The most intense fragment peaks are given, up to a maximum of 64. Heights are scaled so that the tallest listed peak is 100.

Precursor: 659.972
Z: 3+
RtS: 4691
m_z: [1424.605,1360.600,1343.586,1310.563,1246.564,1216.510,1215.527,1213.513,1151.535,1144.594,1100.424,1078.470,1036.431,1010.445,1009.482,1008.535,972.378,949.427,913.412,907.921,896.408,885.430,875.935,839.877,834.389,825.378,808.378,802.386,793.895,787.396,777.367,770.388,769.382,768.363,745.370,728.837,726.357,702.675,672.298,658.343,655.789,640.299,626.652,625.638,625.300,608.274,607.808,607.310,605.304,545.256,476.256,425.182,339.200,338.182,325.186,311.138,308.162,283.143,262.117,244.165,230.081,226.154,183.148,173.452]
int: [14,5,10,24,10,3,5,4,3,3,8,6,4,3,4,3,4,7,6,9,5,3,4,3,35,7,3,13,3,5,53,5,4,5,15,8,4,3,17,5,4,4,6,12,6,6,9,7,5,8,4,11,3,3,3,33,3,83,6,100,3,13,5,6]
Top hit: YFNPIGAHESGM[+15.9949]IGEDPK
Match probability: 0.99
Modified residues: oxidation on M12
Elemental formula: C87H128N22O29S
Monoisotopic mass: 1976.8938 Da
Bond coverage: 11 of 17
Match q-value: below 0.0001
Protein match: UDP-glucose 4-epimerase (galE, C0D9F1)
Protein positions: 177-194
Assignments: y2-H2O (226.154) | y2 (244.165) | FN internal (262.117) | a2 (283.143) | b2 (311.138) | NPI internal (325.186) | PIGA internal (339.200) | b3 (425.182) | y5 (545.256) | PIGAHE internal (605.304) | y11++ (608.274) | y13-CH4SO++ (640.299) | y6 (658.343) | y13++ (672.298) | y14++ (728.837) | b7-H2O (745.370) | y15-H2O++ (768.363) | y15++ (777.367) | y16-CH4SO++ (802.386) | y16-H2O++ (825.378) | y16++ (834.389) | y9-CH4SO (885.430) | y17++ (907.921) | y9 (949.427) | y10 (1078.470) | y11-CH4SO (1151.535) | y11 (1215.527) | y13 (1343.586)

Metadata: Study of urolithin metabolism by gut Enterocloster species. Cultures of E. asparagiformis, E. citroniae and E. pacaense were treated with urolithin M6 or DMSO vehicle, and untargeted proteomics was used to find proteins induced by the urolithin, leading to a 10-hydroxy urolithin dehydroxylase operon (uxd). Cleaved with trypsin. Mass spectrometer: Orbitrap Fusion.